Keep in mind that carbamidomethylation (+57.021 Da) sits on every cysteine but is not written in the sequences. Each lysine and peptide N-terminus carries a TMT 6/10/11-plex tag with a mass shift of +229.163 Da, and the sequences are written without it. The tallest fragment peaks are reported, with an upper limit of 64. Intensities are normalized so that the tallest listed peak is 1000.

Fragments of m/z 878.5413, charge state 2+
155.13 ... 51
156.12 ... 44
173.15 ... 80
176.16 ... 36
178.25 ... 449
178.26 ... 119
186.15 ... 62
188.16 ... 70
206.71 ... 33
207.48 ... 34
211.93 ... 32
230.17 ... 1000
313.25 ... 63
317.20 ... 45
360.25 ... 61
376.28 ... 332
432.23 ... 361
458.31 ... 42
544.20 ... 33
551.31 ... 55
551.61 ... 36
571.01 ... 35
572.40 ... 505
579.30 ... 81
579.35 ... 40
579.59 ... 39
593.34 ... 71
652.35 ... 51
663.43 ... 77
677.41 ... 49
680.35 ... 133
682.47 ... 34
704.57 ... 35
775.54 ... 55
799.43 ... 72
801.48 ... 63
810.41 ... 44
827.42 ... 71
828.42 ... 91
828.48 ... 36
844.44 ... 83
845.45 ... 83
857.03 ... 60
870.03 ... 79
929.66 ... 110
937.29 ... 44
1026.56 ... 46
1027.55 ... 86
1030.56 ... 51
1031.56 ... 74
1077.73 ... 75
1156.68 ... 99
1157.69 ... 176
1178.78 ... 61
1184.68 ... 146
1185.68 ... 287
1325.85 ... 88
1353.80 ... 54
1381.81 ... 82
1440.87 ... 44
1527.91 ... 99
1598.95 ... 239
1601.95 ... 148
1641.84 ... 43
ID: SDFTFKPVK - 99%
Modified residues: only the fixed ones; Mass error: +8.0 ppm; Backbone bonds with an ion: 7 of 8; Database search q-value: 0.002; Protein: Putative cell wall binding repeat 2-containing protein (Dhaf_4483, B8FWI6); Location: 505-513; Species: Desulfitobacterium hafniense
Assignments: whole tag (230.17) | b1 (317.20) | y1 (376.28) | b2 (432.23) | a3 (551.31) | y3 (572.40) | b3 (579.30) | a4 (652.35) | b4 (680.35) | a5 (799.43) | b5 (827.42) | p-NH3^2 (870.03) | y4 (929.66) | a6 (1156.68) | b6 (1184.68)

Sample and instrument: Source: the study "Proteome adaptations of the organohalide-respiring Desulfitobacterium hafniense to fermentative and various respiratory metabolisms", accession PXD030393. In terms of species, the sample is from Desulfitobacterium hafniense DCB-2. The sample: strain: DCB-2; material: cells; extract: OFF-Gel peptide fraction; fraction: 11. Proteolytic enzyme: trypsin. Acquisition details: instrument Orbitrap Fusion Lumos, fragmentation HCD.